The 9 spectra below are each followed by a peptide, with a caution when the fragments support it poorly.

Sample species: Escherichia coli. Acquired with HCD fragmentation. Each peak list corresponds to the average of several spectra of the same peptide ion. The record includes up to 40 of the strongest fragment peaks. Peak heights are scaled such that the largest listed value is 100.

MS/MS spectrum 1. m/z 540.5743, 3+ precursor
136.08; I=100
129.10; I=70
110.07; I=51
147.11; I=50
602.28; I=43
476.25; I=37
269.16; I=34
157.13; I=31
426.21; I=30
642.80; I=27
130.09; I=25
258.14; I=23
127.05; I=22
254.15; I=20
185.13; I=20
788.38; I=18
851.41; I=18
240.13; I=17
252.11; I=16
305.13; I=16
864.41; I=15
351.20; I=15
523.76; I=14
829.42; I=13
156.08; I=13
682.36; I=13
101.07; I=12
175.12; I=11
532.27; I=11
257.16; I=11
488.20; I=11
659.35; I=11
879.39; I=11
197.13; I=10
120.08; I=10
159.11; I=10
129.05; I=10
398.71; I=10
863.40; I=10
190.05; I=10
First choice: GDYGGYKDDSGVHHL
Confidence: low
Peaks accounted for:
136.08; I=100 Imm-Y
129.10; I=70 ?
110.07; I=51 Imm-H
147.11; I=50 ?
602.28; I=43 ?
476.25; I=37 ?
269.16; I=34 y_2
157.13; I=31 ?
426.21; I=30 ?
642.80; I=27 y_12++
130.09; I=25 ?
258.14; I=23 ?
127.05; I=22 ?
254.15; I=20 ?
185.13; I=20 ?
788.38; I=18 ?
851.41; I=18 ?
240.13; I=17 ?
252.11; I=16 ?
305.13; I=16 ?
864.41; I=15 ?
351.20; I=15 ?
523.76; I=14 ?
829.42; I=13 ?
156.08; I=13 ?
682.36; I=13 ?
101.07; I=12 ?
175.12; I=11 ?
532.27; I=11 ?
257.16; I=11 ?
488.20; I=11 ?
659.35; I=11 ?
879.39; I=11 y_8
197.13; I=10 ?
120.08; I=10 ?
159.11; I=10 ?
129.05; I=10 ?
398.71; I=10 ?
863.40; I=10 ?
190.05; I=10 ?

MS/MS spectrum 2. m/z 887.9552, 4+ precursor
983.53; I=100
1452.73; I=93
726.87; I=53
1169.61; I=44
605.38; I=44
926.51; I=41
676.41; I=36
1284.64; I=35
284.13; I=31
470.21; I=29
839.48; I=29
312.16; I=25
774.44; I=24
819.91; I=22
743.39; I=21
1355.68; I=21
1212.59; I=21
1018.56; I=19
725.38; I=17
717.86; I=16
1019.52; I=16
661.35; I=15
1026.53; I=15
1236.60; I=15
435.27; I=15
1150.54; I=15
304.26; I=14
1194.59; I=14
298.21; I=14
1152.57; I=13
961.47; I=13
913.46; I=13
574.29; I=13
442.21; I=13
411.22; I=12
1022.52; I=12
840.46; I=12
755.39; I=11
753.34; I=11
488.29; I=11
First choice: FIPVDVYIPGC[Carbamidomethyl]PPRPEAYM[Oxidation]QALMLLQESIGK
Confidence: low
Also possible: FIPVDVYIPGC[Carbamidomethyl]PPRPEAYMQALM[Oxidation]LLQESIGK, very low
Peaks accounted for for the first candidate:
983.53; I=100 ?
1452.73; I=93 ?
726.87; I=53 ?
1169.61; I=44 ?
605.38; I=44 ?
926.51; I=41 ?
676.41; I=36 ?
1284.64; I=35 ?
284.13; I=31 ?
470.21; I=29 ?
839.48; I=29 ?
312.16; I=25 ?
774.44; I=24 y_7
819.91; I=22 ?
743.39; I=21 ?
1355.68; I=21 ?
1212.59; I=21 ?
1018.56; I=19 y_9
725.38; I=17 ?
717.86; I=16 ?
1019.52; I=16 ?
661.35; I=15 y_6
1026.53; I=15 b_9-H2O
1236.60; I=15 ?
435.27; I=15 y_8-H2O++
1150.54; I=15 ?
304.26; I=14 ?
1194.59; I=14 ?
298.21; I=14 ?
1152.57; I=13 ?
961.47; I=13 ?
913.46; I=13 ?
574.29; I=13 ?
442.21; I=13 ?
411.22; I=12 ?
1022.52; I=12 ?
840.46; I=12 ?
755.39; I=11 ?
753.34; I=11 ?
488.29; I=11 ?

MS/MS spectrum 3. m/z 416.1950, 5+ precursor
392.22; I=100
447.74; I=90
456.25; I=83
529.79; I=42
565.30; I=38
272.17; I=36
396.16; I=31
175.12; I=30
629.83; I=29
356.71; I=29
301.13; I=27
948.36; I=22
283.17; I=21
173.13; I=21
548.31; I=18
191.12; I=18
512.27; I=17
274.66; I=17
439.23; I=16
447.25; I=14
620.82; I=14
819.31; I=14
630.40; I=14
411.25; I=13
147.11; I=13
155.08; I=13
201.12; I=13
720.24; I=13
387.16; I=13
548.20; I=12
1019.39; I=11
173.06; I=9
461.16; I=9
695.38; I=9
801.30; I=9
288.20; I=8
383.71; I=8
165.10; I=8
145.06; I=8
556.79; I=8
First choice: GDYHC[Carbamidomethyl]SVEAFQAFHRPR
Confidence: high
Peaks accounted for:
392.22; I=100 y_6++
447.74; I=90 y_7-NH3++
456.25; I=83 y_7++
529.79; I=42 y_8++
565.30; I=38 y_9++
272.17; I=36 y_2
396.16; I=31 ?
175.12; I=30 y_1
629.83; I=29 y_10++
356.71; I=29 y_5++
301.13; I=27 internal YH
948.36; I=22 b_8
283.17; I=21 y_4++
173.13; I=21 ?
548.31; I=18 y_4-NH3
191.12; I=18 ?
512.27; I=17 internal AFHR
274.66; I=17 y_4-NH3++
439.23; I=16 ?
447.25; I=14 ?
620.82; I=14 y_10-H2O++
819.31; I=14 b_7
630.40; I=14 ?
411.25; I=13 y_3-NH3
147.11; I=13 ?
155.08; I=13 ?
201.12; I=13 ?
720.24; I=13 b_6
387.16; I=13 ?
548.20; I=12 internal YHC[Carbamidomethyl]S
1019.39; I=11 b_9
173.06; I=9 b_2
461.16; I=9 internal YHC[Carbamidomethyl]
695.38; I=9 y_5-NH3
801.30; I=9 b_7-H2O
288.20; I=8 ?
383.71; I=8 y_6-NH3++
165.10; I=8 ?
145.06; I=8 a_2
556.79; I=8 y_9-NH3++

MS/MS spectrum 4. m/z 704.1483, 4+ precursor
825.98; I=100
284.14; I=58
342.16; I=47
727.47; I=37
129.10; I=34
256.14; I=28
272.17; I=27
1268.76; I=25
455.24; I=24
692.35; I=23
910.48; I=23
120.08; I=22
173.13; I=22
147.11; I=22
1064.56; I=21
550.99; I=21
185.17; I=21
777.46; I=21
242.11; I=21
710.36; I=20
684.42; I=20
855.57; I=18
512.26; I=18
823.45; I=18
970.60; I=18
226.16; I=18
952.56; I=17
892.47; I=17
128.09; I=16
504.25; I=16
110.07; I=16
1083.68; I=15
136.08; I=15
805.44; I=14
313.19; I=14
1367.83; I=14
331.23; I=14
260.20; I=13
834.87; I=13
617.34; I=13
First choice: GFHIGPTISPGVPWVNALDKPVSLALK
Confidence: high
Peaks accounted for:
825.98; I=100 y_15++
284.14; I=58 internal PW
342.16; I=47 b_3
727.47; I=37 y_7
129.10; I=34 y_1-H2O
256.14; I=28 internal PW-CO
272.17; I=27 ?
1268.76; I=25 y_12
455.24; I=24 b_4
692.35; I=23 b_7-H2O
910.48; I=23 b_9
120.08; I=22 Imm-F
173.13; I=22 ?
147.11; I=22 y_1
1064.56; I=21 b_11
550.99; I=21 y_15+++
185.17; I=21 ?
777.46; I=21 y_14++
242.11; I=21 internal SPG
710.36; I=20 b_7
684.42; I=20 y_13++
855.57; I=18 y_8
512.26; I=18 b_5
823.45; I=18 b_8
970.60; I=18 y_9
226.16; I=18 internal KP
952.56; I=17 y_18++
892.47; I=17 b_9-H2O
128.09; I=16 ?
504.25; I=16 ?
110.07; I=16 Imm-H
1083.68; I=15 y_10
136.08; I=15 ?
805.44; I=14 b_8-H2O
313.19; I=14 ?
1367.83; I=14 y_13
331.23; I=14 y_3
260.20; I=13 y_2
834.87; I=13 ?
617.34; I=13 ?

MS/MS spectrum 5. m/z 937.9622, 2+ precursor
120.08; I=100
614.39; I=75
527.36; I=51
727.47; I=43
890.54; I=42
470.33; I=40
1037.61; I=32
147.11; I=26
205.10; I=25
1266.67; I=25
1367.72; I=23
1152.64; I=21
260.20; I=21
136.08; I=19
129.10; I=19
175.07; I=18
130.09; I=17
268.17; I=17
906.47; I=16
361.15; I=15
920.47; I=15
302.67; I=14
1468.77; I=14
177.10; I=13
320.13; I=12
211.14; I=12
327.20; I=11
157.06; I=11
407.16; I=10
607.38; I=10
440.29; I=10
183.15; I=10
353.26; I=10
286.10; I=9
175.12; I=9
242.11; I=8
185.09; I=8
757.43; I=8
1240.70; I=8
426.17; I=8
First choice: FGN[Deamidated]STTNDFYLSGPLIK
Confidence: high
Peaks accounted for:
120.08; I=100 Imm-F
614.39; I=75 y_6
527.36; I=51 y_5
727.47; I=43 y_7
890.54; I=42 y_8
470.33; I=40 y_4
1037.61; I=32 y_9
147.11; I=26 y_1
205.10; I=25 b_2
1266.67; I=25 y_11
1367.72; I=23 y_12
1152.64; I=21 y_10
260.20; I=21 y_2
136.08; I=19 Imm-Y
129.10; I=19 y_1-H2O
175.07; I=18 ?
130.09; I=17 y_1-NH3
268.17; I=17 internal GPL
906.47; I=16 ?
361.15; I=15 ?
920.47; I=15 ?
302.67; I=14 ?
1468.77; I=14 y_13
177.10; I=13 a_2
320.13; I=12 b_3
211.14; I=12 internal PL
327.20; I=11 ?
157.06; I=11 ?
407.16; I=10 b_4
607.38; I=10 ?
440.29; I=10 ?
183.15; I=10 internal PL-CO
353.26; I=10 ?
286.10; I=9 ?
175.12; I=9 ?
242.11; I=8 internal SGP
185.09; I=8 ?
757.43; I=8 ?
1240.70; I=8 ?
426.17; I=8 internal DFY

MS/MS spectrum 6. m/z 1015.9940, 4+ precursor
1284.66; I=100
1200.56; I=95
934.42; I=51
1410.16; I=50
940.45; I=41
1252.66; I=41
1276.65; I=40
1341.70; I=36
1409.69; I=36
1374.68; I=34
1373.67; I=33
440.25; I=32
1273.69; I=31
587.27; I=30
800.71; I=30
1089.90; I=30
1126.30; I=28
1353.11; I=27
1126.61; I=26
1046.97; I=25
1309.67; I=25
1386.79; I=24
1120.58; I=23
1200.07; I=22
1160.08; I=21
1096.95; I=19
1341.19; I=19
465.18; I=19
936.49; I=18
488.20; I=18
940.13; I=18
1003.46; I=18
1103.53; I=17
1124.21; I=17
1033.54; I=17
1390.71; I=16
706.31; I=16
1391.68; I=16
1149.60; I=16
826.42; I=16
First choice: GFMEVETPMMQVIPGGASARPFITHHNALDLDM[Oxidation]YLR
Confidence: low
Peaks accounted for:
1284.66; I=100 y_23++
1200.56; I=95 ?
934.42; I=51 ?
1410.16; I=50 ?
940.45; I=41 ?
1252.66; I=41 y_23-CH4SO++
1276.65; I=40 ?
1341.70; I=36 y_24++ iso1
1409.69; I=36 ?
1374.68; I=34 ?
1373.67; I=33 ?
440.25; I=32 ?
1273.69; I=31 ?
587.27; I=30 ?
800.71; I=30 ?
1089.90; I=30 y_29+++
1126.30; I=28 ?
1353.11; I=27 ?
1126.61; I=26 ?
1046.97; I=25 ?
1309.67; I=25 ?
1386.79; I=24 ?
1120.58; I=23 ?
1200.07; I=22 ?
1160.08; I=21 ?
1096.95; I=19 ?
1341.19; I=19 y_24++
465.18; I=19 b_4
936.49; I=18 ?
488.20; I=18 ?
940.13; I=18 ?
1003.46; I=18 ?
1103.53; I=17 ?
1124.21; I=17 ?
1033.54; I=17 ?
1390.71; I=16 y_25++
706.31; I=16 ?
1391.68; I=16 ?
1149.60; I=16 ?
826.42; I=16 y_6

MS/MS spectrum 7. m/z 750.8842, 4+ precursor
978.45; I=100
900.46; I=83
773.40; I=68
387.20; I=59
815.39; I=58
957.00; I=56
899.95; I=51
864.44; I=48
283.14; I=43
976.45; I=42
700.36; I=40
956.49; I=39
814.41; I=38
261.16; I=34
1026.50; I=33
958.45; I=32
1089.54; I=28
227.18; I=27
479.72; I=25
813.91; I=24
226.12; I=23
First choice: FYGHLEQTLLATGFIRENHPGQVMNK
Confidence: fairly high
Peaks accounted for:
978.45; I=100 ?
900.46; I=83 y_16++ iso1
773.40; I=68 y_7
387.20; I=59 y_7++
815.39; I=58 ?
957.00; I=56 y_17++ iso1
899.95; I=51 y_16++
864.44; I=48 y_15++
283.14; I=43 a_2
976.45; I=42 b_8
700.36; I=40 ?
956.49; I=39 y_17++
814.41; I=38 y_14++ iso1
261.16; I=34 y_2
1026.50; I=33 ?
958.45; I=32 b_8-H2O
1089.54; I=28 b_9
227.18; I=27 internal LL
479.72; I=25 b_8-H2O++
813.91; I=24 y_14++
226.12; I=23 ?

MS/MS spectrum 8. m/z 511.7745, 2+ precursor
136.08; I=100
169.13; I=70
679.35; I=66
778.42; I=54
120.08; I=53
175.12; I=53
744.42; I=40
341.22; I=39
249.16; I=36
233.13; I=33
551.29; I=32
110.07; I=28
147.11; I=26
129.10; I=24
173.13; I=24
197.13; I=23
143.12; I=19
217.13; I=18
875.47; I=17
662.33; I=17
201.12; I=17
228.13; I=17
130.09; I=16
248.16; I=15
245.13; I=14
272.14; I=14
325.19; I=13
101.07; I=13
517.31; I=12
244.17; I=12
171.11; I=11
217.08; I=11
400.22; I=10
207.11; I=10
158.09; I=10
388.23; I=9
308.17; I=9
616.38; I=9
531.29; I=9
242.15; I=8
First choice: FPVQYVNR
Confidence: high
Peaks accounted for:
136.08; I=100 Imm-Y
169.13; I=70 internal PV-CO
679.35; I=66 y_5
778.42; I=54 y_6
120.08; I=53 Imm-F
175.12; I=53 y_1
744.42; I=40 ?
341.22; I=39 ?
249.16; I=36 ?
233.13; I=33 ?
551.29; I=32 y_4
110.07; I=28 ?
147.11; I=26 ?
129.10; I=24 ?
173.13; I=24 ?
197.13; I=23 internal PV
143.12; I=19 ?
217.13; I=18 a_2
875.47; I=17 y_7
662.33; I=17 y_5-NH3
201.12; I=17 ?
228.13; I=17 internal VQ
130.09; I=16 ?
248.16; I=15 ?
245.13; I=14 b_2
272.14; I=14 y_2-NH3
325.19; I=13 internal PVQ
101.07; I=13 Imm-Q
517.31; I=12 ?
244.17; I=12 ?
171.11; I=11 ?
217.08; I=11 ?
400.22; I=10 ?
207.11; I=10 ?
158.09; I=10 y_1-NH3
388.23; I=9 y_3
308.17; I=9 ?
616.38; I=9 ?
531.29; I=9 ?
242.15; I=8 ?

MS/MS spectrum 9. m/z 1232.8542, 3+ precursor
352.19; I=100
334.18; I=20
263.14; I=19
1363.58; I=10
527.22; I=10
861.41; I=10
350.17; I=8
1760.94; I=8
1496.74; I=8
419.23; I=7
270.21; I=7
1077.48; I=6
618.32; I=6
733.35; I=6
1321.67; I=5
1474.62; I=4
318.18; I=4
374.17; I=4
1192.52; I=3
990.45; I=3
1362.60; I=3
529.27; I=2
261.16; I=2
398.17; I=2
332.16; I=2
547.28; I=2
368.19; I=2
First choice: GETQIN[Deamidated]SDLTGYGQWEYN[Deamidated]FQGNN[Deamidated]SEGADAQTGNK
Confidence: medium
Also possible: GETQIN[Deamidated]SDLTGYGQWEYN[Deamidated]FQGN[Deamidated]NSEGADAQTGNK, very low
Peaks accounted for for the first candidate:
352.19; I=100 ?
334.18; I=20 ?
263.14; I=19 ?
1363.58; I=10 y_14
527.22; I=10 ?
861.41; I=10 y_9
350.17; I=8 ?
1760.94; I=8 ?
1496.74; I=8 ?
419.23; I=7 y_4
270.21; I=7 ?
1077.48; I=6 y_11
618.32; I=6 y_6
733.35; I=6 y_7
1321.67; I=5 ?
1474.62; I=4 y_15-NH3
318.18; I=4 y_3
374.17; I=4 ?
1192.52; I=3 y_12
990.45; I=3 y_10
1362.60; I=3 ?
529.27; I=2 b_5
261.16; I=2 y_2
398.17; I=2 b_4-H2O
332.16; I=2 ?
547.28; I=2 y_5
368.19; I=2 ?